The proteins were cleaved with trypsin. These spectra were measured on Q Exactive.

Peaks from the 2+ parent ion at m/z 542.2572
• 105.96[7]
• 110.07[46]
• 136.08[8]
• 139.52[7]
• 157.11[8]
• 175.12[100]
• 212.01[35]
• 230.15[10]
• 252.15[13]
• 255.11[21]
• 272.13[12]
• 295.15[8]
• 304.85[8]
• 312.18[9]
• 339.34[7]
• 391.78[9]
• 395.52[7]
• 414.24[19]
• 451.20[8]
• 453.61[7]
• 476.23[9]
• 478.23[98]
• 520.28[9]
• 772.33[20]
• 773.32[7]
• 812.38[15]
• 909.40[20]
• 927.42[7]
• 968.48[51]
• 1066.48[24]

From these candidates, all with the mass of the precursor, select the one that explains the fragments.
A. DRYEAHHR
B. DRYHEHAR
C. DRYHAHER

Answer: A
In terms of matched b and y ions, the counts are 8 for A, 5 for B and 5 for C.

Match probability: 99%
Annotation:
* 110.07 = immonium H
* 136.08 = immonium Y
* 157.11 = y1-H2O
* 175.12 = y1
* 255.11 = b2-NH3
* 272.13 = b2
* 295.15 = y2-NH3
* 312.18 = y2
* 476.23 = y7-NH3^2
* 520.28 = y4
* 772.33 = b6
* 812.38 = y6
* 909.40 = b7
* 968.48 = y7